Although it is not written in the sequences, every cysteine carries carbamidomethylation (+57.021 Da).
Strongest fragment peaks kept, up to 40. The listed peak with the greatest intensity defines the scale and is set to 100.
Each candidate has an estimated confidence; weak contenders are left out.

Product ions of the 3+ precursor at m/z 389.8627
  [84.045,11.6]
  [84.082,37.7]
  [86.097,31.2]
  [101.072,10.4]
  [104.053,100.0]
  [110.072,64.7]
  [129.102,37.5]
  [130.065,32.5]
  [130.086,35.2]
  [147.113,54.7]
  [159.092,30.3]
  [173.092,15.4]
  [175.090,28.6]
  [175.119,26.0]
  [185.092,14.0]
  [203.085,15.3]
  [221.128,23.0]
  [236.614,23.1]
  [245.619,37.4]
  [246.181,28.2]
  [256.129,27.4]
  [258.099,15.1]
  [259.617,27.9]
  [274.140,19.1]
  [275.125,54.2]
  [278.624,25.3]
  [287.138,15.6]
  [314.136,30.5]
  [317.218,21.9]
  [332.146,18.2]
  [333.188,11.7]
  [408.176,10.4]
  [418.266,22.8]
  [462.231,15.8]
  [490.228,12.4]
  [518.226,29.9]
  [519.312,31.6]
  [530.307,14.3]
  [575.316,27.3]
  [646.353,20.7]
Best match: HHGWMTTAVK
Assignment confidence: 99%
Elemental formula: C52H78N16O13S | Calculated mass: 1166.5655 Da | Error: +0.7 ppm | Bonds covered: 8 of 9 | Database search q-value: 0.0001 | Source protein: DUF2760 domain-containing protein (MXAN_5321, Q1D1K2) | Position in protein: 178-187 | Organism: Myxococcus xanthus
Fragment ions: immonium K-NH3 at 84.08, immonium M at 104.05, immonium H at 110.07, y1-H2O at 129.10, y1-NH3 at 130.09, y1 at 147.11, immonium W at 159.09, internal TA at 173.09, y2 at 246.18, internal TTA-H2O at 256.13, b4²⁺ at 259.62, internal TTA at 274.14, b2 at 275.13, b3-H2O at 314.14, y3 at 317.22, b3 at 332.15, y4 at 418.27, a4 at 490.23, b4 at 518.23, y5 at 519.31

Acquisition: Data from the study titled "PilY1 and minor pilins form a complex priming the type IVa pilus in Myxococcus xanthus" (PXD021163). The sample was taken from Myxococcus xanthus DK 1622. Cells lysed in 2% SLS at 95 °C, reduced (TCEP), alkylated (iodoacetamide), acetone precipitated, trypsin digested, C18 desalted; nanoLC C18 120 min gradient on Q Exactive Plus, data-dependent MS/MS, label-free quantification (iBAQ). Sample conditions: strain: DK1622 derivative. Enzyme used for proteolysis: trypsin.